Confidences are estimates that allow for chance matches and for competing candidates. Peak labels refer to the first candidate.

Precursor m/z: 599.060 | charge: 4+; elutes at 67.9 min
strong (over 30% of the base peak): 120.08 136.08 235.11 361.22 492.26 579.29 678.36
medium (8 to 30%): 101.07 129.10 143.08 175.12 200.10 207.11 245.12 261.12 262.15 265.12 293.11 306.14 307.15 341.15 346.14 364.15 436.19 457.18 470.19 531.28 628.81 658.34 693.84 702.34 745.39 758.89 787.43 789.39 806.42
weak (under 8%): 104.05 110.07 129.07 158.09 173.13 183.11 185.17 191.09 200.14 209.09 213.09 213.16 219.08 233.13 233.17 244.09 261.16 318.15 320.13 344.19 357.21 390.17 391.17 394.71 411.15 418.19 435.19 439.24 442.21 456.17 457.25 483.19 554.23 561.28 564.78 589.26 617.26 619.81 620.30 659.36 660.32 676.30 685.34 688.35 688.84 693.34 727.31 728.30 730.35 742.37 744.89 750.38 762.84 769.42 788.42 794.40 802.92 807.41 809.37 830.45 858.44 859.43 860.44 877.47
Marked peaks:
- 579.29: y5
- 678.36: y6
- 120.08: imm(F)
- 361.22: y3
- 492.26: y4
- 702.34: b12^2
- 101.07: imm(Q)
- 175.12: y1
- 628.81: b11^2
- 758.89: b13^2
- 806.42: y7
- 789.39: y7-NH3
- 200.10: internal AQ
- 262.15: y2
- 693.84: b12-NH3^2
- 341.15: internal QPD
- 245.12: y2-NH3
- 531.28: b5
- 787.43: b7
- 470.19: internal PDQE
- 219.08: internal SM
- 191.09: internal SM-CO
- 794.40: b14^2
- 394.71: y7-H2O^2
- 104.05: imm(M)
- 318.15: internal VSM
- 357.21: b3
- 860.44: y8-NH3
- 158.09: y1-NH3
- 750.38: b13-NH3^2
- 877.47: y8
- 561.28: y5-H2O
- 439.24: y8^2
- 769.42: b7-H2O
- 617.26: internal PDQEF
- 344.19: y3-NH3
- 858.44: b15^2
- 213.09: internal PD
- 620.30: b11-NH3^2
- 244.09: internal DQ
- 619.81: b11-H2O^2
- 693.34: b12-H2O^2
- 788.42: y7-H2O
Assignment: KLDSSKQPDQEFLAQVSMVSR
Reliability: 0.99
Molecular formula: C102H169N29O35S
Calculated mass: 2392.2057 Da
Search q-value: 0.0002

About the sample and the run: The enzyme used for digestion was trypsin. The mass spectrometer used was Q Exactive HF, with HCD as the fragmentation method.